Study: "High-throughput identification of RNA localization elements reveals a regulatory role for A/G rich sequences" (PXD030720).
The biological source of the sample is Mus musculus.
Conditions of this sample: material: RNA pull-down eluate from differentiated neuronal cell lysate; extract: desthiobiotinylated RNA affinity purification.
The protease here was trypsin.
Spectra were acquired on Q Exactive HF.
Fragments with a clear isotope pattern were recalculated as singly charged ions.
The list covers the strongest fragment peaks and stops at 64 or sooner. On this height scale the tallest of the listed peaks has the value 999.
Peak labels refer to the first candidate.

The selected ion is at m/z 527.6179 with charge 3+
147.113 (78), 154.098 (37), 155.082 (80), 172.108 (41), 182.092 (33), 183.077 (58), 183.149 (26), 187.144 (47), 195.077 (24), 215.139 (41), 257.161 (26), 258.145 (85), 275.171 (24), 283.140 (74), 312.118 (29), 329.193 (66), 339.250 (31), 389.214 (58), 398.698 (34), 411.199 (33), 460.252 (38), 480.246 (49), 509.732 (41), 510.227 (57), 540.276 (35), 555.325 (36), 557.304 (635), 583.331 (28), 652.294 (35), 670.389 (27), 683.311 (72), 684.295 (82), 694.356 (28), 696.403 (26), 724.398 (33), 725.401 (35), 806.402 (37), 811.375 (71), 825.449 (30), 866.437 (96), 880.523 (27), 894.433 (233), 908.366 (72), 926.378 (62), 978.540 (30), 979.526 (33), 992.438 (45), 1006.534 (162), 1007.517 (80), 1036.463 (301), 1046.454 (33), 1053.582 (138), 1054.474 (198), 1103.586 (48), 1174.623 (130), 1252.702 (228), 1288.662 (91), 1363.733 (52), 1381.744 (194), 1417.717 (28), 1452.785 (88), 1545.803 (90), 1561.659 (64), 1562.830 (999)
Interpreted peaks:
| m/z | ion |
|---|---|
| 147.113 | y1 |
| 275.171 | y2 |
| 389.214 | y3 |
| 460.252 | y4 |
| 557.304 | y5 |
| 670.389 | y6 |
| 880.523 | y8 |
| 1252.702 | y11 |
| 1381.744 | y12 |
| 1452.785 | y13 |
| 257.161 | y2-H2O |
| 258.145 | y2-NH3 |
| 540.276 | y5-NH3 |
| 1363.733 | y12-H2O |
| 182.092 | b2-H2O |
| 183.077 | b2-NH3 |
| 312.118 | b3-NH3 |
| 683.311 | b6-H2O |
| 684.295 | b6-NH3 |
| 894.433 | b8-NH3 |
| 1006.534 | b9-H2O |
| 1007.517 | b9-NH3 |
| 1103.586 | b10-H2O |
| 1174.623 | b11-H2O |
| 1288.662 | b12-H2O |
| 1417.717 | b13-NH3 |
| 172.108 | a2 |
| 283.140 | internal PAN |
| 411.199 | internal PANQ |
Candidate peptides:
1. QAESERPILPANQK: 99%
Modifications: none; Formula: C67H113N21O23; Calculated monoisotopic mass: 1579.8318 Da; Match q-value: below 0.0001; Protein: Microprocessor complex subunit DGCR8 (Dgcr8, Q9EQM6); Organism: Mus musculus; Neutral mass: 1579.832 Da